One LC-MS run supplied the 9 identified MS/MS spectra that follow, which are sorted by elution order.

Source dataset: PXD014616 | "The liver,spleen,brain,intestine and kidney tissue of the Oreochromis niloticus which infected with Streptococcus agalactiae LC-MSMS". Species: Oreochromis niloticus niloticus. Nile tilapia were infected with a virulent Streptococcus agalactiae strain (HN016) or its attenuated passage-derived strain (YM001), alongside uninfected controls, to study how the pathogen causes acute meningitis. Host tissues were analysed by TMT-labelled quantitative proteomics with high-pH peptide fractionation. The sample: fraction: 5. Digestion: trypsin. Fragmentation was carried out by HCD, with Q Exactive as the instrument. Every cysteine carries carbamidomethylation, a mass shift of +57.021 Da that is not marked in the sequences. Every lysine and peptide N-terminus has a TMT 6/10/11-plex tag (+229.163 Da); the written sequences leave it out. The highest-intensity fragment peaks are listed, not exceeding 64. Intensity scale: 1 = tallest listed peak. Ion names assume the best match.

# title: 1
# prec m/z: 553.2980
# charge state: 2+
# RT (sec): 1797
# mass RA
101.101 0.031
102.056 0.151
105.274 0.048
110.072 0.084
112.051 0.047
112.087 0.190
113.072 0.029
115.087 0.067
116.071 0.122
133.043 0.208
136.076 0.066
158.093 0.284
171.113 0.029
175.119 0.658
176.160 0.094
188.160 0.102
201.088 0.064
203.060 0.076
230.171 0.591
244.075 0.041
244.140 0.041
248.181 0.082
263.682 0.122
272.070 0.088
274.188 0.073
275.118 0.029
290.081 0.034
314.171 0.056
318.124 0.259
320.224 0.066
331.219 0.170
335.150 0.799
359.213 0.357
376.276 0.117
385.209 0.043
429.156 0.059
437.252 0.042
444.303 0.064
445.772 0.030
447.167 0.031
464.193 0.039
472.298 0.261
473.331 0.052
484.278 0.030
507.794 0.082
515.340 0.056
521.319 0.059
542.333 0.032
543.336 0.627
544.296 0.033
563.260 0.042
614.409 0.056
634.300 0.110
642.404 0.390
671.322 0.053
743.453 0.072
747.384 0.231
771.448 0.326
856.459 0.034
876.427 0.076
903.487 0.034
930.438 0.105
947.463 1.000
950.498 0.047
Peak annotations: [(175.119, "y1"), (335.150, "y2"), (464.193, "y3"), (563.260, "y4"), (634.300, "y5"), (747.384, "y6"), (359.213, "b1"), (472.298, "b2"), (543.336, "b3"), (642.404, "b4"), (771.448, "b5"), (158.093, "y1-NH3"), (318.124, "y2-NH3"), (447.167, "y3-NH3"), (331.219, "a1"), (444.303, "a2"), (515.340, "a3"), (614.409, "a4"), (743.453, "a5"), (544.296, "p-H2O++"), (171.113, "internal AV"), (272.070, "internal EC-H2O"), (290.081, "internal EC"), (102.056, "E immonium"), (112.087, "R-NH3 immonium"), (133.043, "C(cam) immonium"), (230.171, "tag ion")]
Sequence: ELAVECR
Confidence: very high, 99%
Other candidates: none close
Modified residues: only the fixed ones
Organism: Oreochromis niloticus

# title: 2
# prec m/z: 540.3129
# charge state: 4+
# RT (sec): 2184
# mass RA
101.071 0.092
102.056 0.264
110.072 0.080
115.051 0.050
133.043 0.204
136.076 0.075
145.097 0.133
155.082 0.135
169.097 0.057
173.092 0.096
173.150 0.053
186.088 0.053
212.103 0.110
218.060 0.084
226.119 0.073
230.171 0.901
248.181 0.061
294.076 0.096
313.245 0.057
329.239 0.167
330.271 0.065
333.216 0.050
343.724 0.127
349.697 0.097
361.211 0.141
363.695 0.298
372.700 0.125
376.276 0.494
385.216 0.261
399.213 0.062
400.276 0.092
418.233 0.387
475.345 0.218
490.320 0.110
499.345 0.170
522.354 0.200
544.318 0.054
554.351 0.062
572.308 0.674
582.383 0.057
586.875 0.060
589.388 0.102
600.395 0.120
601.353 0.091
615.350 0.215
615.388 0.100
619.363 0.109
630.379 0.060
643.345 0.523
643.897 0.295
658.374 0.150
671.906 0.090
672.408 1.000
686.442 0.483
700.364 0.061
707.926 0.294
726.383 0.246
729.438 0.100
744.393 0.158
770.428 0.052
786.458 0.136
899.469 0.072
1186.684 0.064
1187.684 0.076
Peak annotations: [(376.276, "y1"), (475.345, "y2"), (589.388, "y3"), (686.442, "y4"), (343.724, "y4++"), (522.354, "y5++"), (586.875, "y6++"), (615.388, "y7++"), (643.897, "y8++"), (672.408, "y9++"), (707.926, "y10++"), (361.211, "b1"), (418.233, "b2"), (572.308, "b4"), (643.345, "b5"), (744.393, "b6"), (726.383, "b6-H2O"), (333.216, "a1"), (615.350, "a5"), (115.051, "internal GG"), (145.097, "internal AT-CO"), (155.082, "internal GP"), (173.092, "internal AT"), (186.088, "internal AGG"), (212.103, "internal PN"), (226.119, "internal PGA"), (601.353, "internal GGEK"), (102.056, "E immonium"), (230.171, "tag ion")]
Sequence: MGPGATAGGGEKPNVK
Confidence: very high, 99%
Other candidates: none close
Modified residues: only the fixed ones
Organism: Oreochromis niloticus

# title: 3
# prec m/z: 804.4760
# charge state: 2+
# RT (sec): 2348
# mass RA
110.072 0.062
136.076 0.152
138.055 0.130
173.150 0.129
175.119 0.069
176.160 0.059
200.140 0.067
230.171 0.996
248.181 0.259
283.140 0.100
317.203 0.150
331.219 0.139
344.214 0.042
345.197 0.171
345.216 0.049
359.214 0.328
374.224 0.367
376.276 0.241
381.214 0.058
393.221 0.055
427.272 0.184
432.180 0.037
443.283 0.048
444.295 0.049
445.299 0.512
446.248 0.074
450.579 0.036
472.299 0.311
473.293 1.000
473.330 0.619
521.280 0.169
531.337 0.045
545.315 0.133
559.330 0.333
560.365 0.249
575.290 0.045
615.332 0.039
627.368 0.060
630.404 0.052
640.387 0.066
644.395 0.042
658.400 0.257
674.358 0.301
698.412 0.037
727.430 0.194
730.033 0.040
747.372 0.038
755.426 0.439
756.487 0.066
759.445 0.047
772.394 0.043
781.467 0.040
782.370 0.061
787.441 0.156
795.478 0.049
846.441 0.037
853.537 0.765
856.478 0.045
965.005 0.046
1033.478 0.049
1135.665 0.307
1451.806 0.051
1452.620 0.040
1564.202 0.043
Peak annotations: [(376.276, "y1"), (473.330, "y2"), (560.365, "y3"), (756.487, "y5"), (853.537, "y6"), (427.272, "y6++"), (1135.665, "y9"), (317.203, "b1"), (374.224, "b2"), (473.293, "b3"), (627.368, "b5"), (755.426, "b6"), (559.330, "y9-H2O++"), (445.299, "a3"), (727.430, "a6"), (795.478, "p-H2O++"), (283.140, "internal PGQ"), (381.214, "internal PPVS"), (230.171, "tag ion")]
Sequence: SGVPGQPPVSPK
Confidence: high, 90%
Other candidates: none close
Modified residues: only the fixed ones
Organism: Oreochromis niloticus

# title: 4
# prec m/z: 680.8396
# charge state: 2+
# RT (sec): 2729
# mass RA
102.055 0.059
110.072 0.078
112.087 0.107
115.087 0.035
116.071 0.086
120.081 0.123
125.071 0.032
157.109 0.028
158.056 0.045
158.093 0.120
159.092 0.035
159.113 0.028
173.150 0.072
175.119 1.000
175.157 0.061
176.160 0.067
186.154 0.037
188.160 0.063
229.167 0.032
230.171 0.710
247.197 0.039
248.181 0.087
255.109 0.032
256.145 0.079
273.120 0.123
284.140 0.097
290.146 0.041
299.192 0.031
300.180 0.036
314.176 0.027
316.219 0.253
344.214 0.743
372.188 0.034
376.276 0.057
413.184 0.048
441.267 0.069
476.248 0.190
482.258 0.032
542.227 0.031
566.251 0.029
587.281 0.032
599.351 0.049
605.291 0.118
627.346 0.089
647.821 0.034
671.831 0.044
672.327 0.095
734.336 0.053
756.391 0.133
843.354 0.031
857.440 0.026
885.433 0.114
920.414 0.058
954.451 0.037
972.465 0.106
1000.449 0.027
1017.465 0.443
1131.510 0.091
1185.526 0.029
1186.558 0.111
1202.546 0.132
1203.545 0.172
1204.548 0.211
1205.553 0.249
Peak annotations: [(175.119, "y1"), (290.146, "y2"), (476.248, "y4"), (605.291, "y5"), (734.336, "y6"), (920.414, "y7"), (1017.465, "y8"), (344.214, "b1"), (441.267, "b2"), (627.346, "b3"), (756.391, "b4"), (885.433, "b5"), (972.465, "b6"), (1186.558, "b8"), (157.109, "y1-H2O"), (158.093, "y1-NH3"), (273.120, "y2-NH3"), (372.188, "y3-NH3"), (587.281, "y5-H2O"), (1000.449, "y8-NH3"), (954.451, "b6-H2O"), (316.219, "a1"), (599.351, "a3"), (857.440, "a5"), (671.831, "p-H2O++"), (672.327, "p-NH3++"), (256.145, "internal PW-CO"), (284.140, "internal PW"), (413.184, "internal PWE"), (542.227, "internal PWEE"), (102.055, "E immonium"), (112.087, "R-NH3 immonium"), (159.092, "W immonium"), (230.171, "tag ion")]
Sequence: NPWEESVDR
Confidence: very high, 99%
Other candidates: none close
Modified residues: only the fixed ones

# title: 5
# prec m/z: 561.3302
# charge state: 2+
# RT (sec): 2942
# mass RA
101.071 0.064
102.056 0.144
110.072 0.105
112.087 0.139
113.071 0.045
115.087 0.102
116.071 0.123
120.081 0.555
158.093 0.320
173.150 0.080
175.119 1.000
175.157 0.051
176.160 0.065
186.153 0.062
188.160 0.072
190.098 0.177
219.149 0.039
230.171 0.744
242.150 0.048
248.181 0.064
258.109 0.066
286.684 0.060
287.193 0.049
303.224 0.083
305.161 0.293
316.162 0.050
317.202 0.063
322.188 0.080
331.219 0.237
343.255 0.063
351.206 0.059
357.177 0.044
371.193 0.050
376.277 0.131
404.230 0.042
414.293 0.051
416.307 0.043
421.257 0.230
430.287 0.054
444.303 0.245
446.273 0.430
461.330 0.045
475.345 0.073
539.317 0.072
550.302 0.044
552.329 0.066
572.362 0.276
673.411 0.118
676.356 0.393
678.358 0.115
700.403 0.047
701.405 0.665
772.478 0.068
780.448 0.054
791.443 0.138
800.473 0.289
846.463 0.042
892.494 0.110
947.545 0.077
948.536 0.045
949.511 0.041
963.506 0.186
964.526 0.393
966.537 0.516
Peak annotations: [(175.119, "y1"), (322.188, "y2"), (421.257, "y3"), (550.302, "y4"), (678.358, "y5"), (791.443, "y6"), (331.219, "b1"), (444.303, "b2"), (572.362, "b3"), (701.405, "b4"), (800.473, "b5"), (947.545, "b6"), (158.093, "y1-NH3"), (305.161, "y2-NH3"), (404.230, "y3-NH3"), (303.224, "a1"), (416.307, "a2"), (673.411, "a4"), (772.478, "a5"), (552.329, "p-H2O++"), (242.150, "internal IQ"), (258.109, "internal QE"), (357.177, "internal QEV"), (371.193, "internal IQE"), (101.071, "Q immonium"), (102.056, "E immonium"), (112.087, "R-NH3 immonium"), (120.081, "F immonium"), (230.171, "tag ion")]
Sequence: TIQEVFR
Confidence: very high, 99%
Other candidates: none close
Modified residues: only the fixed ones
Organism: Oreochromis niloticus

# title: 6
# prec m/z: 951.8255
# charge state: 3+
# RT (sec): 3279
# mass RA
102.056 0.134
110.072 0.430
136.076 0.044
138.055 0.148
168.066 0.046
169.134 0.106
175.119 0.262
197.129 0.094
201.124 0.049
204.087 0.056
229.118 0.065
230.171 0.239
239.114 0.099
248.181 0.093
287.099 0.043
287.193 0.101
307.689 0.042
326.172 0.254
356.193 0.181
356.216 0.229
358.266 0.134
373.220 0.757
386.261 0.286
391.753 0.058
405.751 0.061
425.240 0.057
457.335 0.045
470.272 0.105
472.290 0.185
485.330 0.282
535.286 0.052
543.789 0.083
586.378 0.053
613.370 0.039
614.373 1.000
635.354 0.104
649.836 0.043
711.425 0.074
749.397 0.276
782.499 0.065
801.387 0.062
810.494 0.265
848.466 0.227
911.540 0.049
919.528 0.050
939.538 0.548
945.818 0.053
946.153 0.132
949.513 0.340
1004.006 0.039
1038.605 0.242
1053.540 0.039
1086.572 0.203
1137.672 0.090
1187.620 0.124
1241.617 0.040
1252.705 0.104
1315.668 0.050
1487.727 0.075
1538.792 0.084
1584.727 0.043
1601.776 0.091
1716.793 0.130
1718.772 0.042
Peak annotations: [(175.119, "y1"), (373.220, "y3"), (472.290, "y4"), (635.354, "y5"), (749.397, "y6"), (848.466, "y7"), (949.513, "y8"), (1086.572, "y9"), (543.789, "y9++"), (1187.620, "y10"), (1315.668, "y11"), (1487.727, "y13"), (1601.776, "y14"), (801.387, "y14++"), (1716.793, "y15"), (287.193, "b1"), (386.261, "b2"), (485.330, "b3"), (614.373, "b4"), (711.425, "b5"), (810.494, "b6"), (939.538, "b7"), (1038.605, "b8"), (1137.672, "b9"), (1252.705, "b10"), (1538.792, "b13"), (356.193, "y3-NH3"), (649.836, "y11-NH3++"), (358.266, "a2"), (457.335, "a3"), (586.378, "a4"), (782.499, "a6"), (911.540, "a7"), (945.818, "p-H2O+++"), (946.153, "p-NH3+++"), (169.134, "internal PV-CO"), (197.129, "internal PV"), (201.124, "internal TV"), (229.118, "internal VE"), (239.114, "internal TH"), (287.099, "internal DNG"), (326.172, "internal VEP"), (425.240, "internal VVEP"), (102.056, "E immonium"), (110.072, "H immonium"), (136.076, "Y immonium"), (230.171, "tag ion")]
Sequence: GVVEPVEVVDNGDQTHTVNYVPTR
Confidence: very high, 99%
Other candidates: none close
Modified residues: only the fixed ones
Organism: Oreochromis niloticus

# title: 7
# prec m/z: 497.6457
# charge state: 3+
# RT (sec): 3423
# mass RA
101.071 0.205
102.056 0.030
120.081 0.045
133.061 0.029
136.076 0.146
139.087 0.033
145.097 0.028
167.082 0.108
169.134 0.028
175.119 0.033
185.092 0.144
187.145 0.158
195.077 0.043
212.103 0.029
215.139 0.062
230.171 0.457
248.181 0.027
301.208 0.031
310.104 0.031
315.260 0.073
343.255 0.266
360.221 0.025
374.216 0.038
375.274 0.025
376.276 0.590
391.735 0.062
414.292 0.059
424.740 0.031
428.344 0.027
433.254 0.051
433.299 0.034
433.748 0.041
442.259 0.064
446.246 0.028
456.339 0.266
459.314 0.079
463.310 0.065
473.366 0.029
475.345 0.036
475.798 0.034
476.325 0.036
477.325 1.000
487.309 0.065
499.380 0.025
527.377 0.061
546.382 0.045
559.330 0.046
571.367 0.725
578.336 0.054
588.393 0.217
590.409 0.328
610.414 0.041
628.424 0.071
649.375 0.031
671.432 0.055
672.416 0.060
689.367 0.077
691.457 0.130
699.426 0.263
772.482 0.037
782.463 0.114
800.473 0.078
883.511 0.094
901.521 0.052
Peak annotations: [(376.276, "y1"), (477.325, "y2"), (590.409, "y3"), (691.457, "y4"), (343.255, "b1"), (456.339, "b2"), (571.367, "b3"), (699.426, "b4"), (800.473, "b5"), (901.521, "b6"), (459.314, "y2-H2O"), (782.463, "b5-H2O"), (883.511, "b6-H2O"), (315.260, "a1"), (428.344, "a2"), (671.432, "a4"), (772.482, "a5"), (187.145, "internal TL-CO"), (215.139, "internal TL"), (101.071, "Q immonium"), (230.171, "tag ion")]
Sequence: LLDQTTLTK
Confidence: very high, 99%
Other candidates: none close
Modified residues: only the fixed ones
Organism: Oreochromis niloticus

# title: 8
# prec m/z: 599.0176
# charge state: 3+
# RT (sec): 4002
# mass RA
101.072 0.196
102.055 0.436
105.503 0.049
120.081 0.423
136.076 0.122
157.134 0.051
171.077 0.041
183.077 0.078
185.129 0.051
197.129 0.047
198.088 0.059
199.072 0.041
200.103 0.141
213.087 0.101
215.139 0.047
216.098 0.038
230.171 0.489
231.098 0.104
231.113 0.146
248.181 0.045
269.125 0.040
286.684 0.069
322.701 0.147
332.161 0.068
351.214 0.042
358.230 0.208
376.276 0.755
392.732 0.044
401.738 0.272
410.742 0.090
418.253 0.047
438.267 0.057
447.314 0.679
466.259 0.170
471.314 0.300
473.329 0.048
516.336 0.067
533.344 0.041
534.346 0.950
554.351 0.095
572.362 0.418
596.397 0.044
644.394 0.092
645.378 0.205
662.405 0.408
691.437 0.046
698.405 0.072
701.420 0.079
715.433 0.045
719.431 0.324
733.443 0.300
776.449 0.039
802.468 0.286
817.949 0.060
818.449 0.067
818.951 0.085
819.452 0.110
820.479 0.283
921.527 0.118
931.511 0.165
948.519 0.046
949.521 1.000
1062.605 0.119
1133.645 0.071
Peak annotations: [(376.276, "y1"), (447.314, "y2"), (534.346, "y3"), (662.405, "y4"), (733.443, "y5"), (358.230, "b1"), (471.314, "b2"), (572.362, "b3"), (719.431, "b4"), (820.479, "b5"), (949.521, "b6"), (1062.605, "b7"), (1133.645, "b8"), (516.336, "y3-H2O"), (644.394, "y4-H2O"), (645.378, "y4-NH3"), (322.701, "y4-H2O++"), (715.433, "y5-H2O"), (554.351, "b3-H2O"), (701.420, "b4-H2O"), (802.468, "b5-H2O"), (931.511, "b6-H2O"), (691.437, "a4"), (921.527, "a6"), (157.134, "internal IA-CO"), (185.129, "internal IA"), (197.129, "internal LT-H2O"), (198.088, "internal QS-H2O"), (200.103, "internal AQ"), (213.087, "internal TE-H2O"), (215.139, "internal LT"), (216.098, "internal QS"), (231.098, "internal TE"), (101.072, "Q immonium"), (102.055, "E immonium"), (120.081, "F immonium"), (230.171, "tag ion")]
Sequence: QLTFTEIAQSAK
Confidence: very high, 99%
Other candidates: none close
Modified residues: only the fixed ones
Organism: Oreochromis niloticus

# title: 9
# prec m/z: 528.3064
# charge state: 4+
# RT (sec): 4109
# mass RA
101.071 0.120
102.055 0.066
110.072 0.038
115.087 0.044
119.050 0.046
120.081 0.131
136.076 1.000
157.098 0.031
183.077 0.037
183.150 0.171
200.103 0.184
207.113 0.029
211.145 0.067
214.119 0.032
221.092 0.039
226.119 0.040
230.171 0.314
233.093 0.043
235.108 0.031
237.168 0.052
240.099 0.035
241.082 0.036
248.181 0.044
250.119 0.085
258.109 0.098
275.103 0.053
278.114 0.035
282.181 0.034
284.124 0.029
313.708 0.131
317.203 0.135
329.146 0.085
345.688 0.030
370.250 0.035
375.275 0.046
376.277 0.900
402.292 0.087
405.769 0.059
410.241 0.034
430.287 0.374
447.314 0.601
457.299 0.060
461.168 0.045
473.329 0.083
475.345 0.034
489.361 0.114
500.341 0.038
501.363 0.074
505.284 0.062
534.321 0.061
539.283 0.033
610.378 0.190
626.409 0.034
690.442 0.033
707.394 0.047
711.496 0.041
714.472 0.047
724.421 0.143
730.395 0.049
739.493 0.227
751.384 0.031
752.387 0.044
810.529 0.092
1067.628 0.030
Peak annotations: [(376.277, "y1"), (447.314, "y2"), (610.378, "y3"), (724.421, "y4"), (317.203, "b1"), (430.287, "b2"), (626.409, "b4"), (739.493, "b5"), (810.529, "b6"), (1067.628, "b8"), (707.394, "y4-NH3"), (402.292, "a2"), (501.363, "a3"), (711.496, "a5"), (157.098, "internal GV"), (183.150, "internal PI-CO"), (200.103, "internal AQ"), (207.113, "internal YA-CO"), (211.145, "internal PI"), (214.119, "internal VN"), (221.092, "internal YG"), (235.108, "internal YA"), (240.099, "internal QE-H2O"), (250.119, "internal NY-CO"), (258.109, "internal QE"), (278.114, "internal NY"), (282.181, "internal PIA"), (329.146, "internal AQE"), (410.241, "internal PIAQ"), (539.283, "internal PIAQE"), (101.071, "Q immonium"), (102.055, "E immonium"), (136.076, "Y immonium"), (230.171, "tag ion")]
Sequence: SIVPIAQEYGVNYAK
Confidence: very high, 99%
Other candidates: none close
Modified residues: only the fixed ones